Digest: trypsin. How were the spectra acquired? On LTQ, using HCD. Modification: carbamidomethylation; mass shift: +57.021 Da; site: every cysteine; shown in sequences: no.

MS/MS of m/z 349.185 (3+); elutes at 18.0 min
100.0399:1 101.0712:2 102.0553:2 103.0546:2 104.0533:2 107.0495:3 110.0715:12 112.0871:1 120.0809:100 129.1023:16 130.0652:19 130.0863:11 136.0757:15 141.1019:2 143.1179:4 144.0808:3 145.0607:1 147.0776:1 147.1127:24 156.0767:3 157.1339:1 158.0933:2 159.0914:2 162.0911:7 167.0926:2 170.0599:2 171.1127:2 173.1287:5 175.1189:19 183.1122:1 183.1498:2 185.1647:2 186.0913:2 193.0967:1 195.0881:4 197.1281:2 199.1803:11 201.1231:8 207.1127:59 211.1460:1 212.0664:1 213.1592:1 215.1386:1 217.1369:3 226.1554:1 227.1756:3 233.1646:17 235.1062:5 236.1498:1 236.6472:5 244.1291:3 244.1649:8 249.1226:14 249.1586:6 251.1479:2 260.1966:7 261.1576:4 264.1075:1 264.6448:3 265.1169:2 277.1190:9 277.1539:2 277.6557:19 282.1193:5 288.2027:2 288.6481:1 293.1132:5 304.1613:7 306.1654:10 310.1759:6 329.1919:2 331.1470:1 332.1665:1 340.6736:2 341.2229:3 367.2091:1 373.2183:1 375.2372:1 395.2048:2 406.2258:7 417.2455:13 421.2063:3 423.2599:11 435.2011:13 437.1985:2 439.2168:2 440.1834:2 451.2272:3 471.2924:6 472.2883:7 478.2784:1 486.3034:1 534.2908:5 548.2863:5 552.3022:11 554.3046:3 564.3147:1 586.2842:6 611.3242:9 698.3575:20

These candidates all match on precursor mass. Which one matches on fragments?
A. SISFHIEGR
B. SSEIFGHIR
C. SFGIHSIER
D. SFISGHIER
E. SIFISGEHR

Answer D: SFISGHIER. Compare the matched b and y ions: 4 for A, 2 for B, 5 for C, 10 for D and 3 for E.

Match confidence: 99%
Peak identities: {"imm(E)": 102.0553, "imm(H)": 110.0715, "imm(R-17)": 112.0871, "imm(F)": 120.0809, "internal SG": 145.0607, "y1-17": 158.0933, "internal GH-28": 167.0926, "internal IS-28": 173.1287, "y1": 175.1189, "internal IS-18": 183.1122, "internal GH": 195.0881, "internal IS": 201.1231, "a2": 207.1127, "internal FI-28": 233.1646, "b2": 235.1062, "internal HI": 251.1479, "internal FI": 261.1576, "internal SGH-18": 264.1075, "y4(2+)": 277.6557, "internal SGH": 282.1193, "y2": 304.1613, "y5(2+)": 306.1654, "y6-18(2+)": 340.6736, "internal ISGH": 395.2048, "y7(2+)": 406.2258, "y3": 417.2455, "y4": 554.3046, "y5": 611.3242, "y6": 698.3575}